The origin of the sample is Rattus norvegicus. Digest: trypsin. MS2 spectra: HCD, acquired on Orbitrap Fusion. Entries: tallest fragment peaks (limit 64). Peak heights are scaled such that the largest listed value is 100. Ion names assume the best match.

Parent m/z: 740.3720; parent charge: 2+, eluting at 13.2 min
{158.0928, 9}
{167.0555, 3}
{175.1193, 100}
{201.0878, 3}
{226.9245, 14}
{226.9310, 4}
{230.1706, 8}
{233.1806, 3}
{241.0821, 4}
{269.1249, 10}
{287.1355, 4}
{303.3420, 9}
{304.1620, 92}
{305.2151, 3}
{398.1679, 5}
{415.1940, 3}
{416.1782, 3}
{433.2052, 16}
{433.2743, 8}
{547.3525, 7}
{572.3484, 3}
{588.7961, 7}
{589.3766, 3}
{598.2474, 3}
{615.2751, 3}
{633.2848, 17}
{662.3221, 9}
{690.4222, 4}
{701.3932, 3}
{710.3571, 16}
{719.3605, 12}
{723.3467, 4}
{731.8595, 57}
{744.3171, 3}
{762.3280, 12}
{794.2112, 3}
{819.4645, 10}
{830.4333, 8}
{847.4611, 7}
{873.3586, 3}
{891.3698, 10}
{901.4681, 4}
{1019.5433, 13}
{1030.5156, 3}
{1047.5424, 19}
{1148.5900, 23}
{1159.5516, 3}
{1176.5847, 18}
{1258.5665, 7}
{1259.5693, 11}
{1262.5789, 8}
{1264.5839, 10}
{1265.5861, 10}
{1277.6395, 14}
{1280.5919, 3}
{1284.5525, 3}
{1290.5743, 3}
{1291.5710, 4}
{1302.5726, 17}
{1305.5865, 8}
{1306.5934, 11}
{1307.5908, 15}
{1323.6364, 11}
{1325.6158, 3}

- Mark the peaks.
  175.1193 y1+ +R, 304.1620 y2+ +E, 433.2052 y3+ +E, 633.2848 y5+ +AE, 762.3280 y6+ +E, 891.3698 y7+ +E, 433.2743 b1+ +(+304.21)-Q, 589.3766 b2+ +R, 847.4611 b4+ +EE, 1047.5424 b6+ +AE, 1176.5847 b7+ +E, 588.7961 b7++, 158.0928 y1-NH3+, 287.1355 y2-NH3+, 415.1940 y3-H2O+, 416.1782 y3-NH3+, 615.2751 y5-H2O+, 744.3171 y6-H2O+, 873.3586 y7-H2O+, 572.3484 b2-NH3+, 701.3932 b3-NH3+, 830.4333 b4-NH3+, 901.4681 b5-NH3+, 1030.5156 b6-NH3+, 1159.5516 b7-NH3+, 690.4222 a3+, 819.4645 a4+, 1019.5433 a6+, 1148.5900 a7+, 731.8595 prec-NH3++, 201.0878 internal EA, 305.2151 tag ion

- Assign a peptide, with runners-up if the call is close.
  (+304.21)-QREEAEEER
Est. probability: 99%

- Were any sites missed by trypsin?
  The missed-cleavage count is 1, with no cut after R2.